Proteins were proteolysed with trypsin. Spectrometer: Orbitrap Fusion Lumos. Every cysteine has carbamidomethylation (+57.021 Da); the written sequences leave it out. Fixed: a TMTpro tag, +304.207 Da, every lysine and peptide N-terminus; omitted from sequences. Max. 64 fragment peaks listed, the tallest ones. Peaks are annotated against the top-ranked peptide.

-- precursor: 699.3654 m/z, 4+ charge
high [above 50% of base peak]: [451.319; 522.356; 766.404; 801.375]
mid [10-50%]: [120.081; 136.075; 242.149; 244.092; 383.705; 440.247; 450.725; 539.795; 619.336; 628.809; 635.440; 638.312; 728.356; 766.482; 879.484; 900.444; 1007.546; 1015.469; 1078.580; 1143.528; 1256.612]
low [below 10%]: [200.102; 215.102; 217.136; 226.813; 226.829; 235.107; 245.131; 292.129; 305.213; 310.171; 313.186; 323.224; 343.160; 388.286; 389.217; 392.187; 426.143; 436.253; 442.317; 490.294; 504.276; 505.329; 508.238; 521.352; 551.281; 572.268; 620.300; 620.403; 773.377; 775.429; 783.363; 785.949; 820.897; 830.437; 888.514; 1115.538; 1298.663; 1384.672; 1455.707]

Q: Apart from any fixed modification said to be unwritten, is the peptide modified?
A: No.

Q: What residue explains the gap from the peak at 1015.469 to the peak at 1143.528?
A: For a gap of 128.059, the match is glutamine (Q), with residue mass 128.059.

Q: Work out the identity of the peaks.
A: y2 = 522.356, y1 = 451.319, b4 = 801.375, y3 = 635.440, b5 = 900.444, b3 = 638.312, y4 = 766.482, immonium Y = 136.075, b7 = 1143.528, b6 = 1015.469, b8 = 1256.612, internal QL = 242.149, internal DQ = 244.092, b9 = 1384.672, b2 = 551.281, internal MI-CO = 217.136, a4 = 773.377, internal QA = 200.102, b10 = 1455.707, b3-H2O = 620.300, cleaved tag = 305.213, internal VD = 215.102, internal MI = 245.131, b4-H2O = 783.363, b1 = 436.253, y2-NH3 = 505.329, internal VDQ = 343.160, internal LQA = 313.186, a7 = 1115.538

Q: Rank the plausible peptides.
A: MDSYVDQLQAQGGSMIMLAK
Estimated confidence: firm, 99%

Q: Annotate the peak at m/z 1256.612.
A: The peak at m/z 1256.612 is b8: the first 8 residues (MDSYVDQL), charge 1+.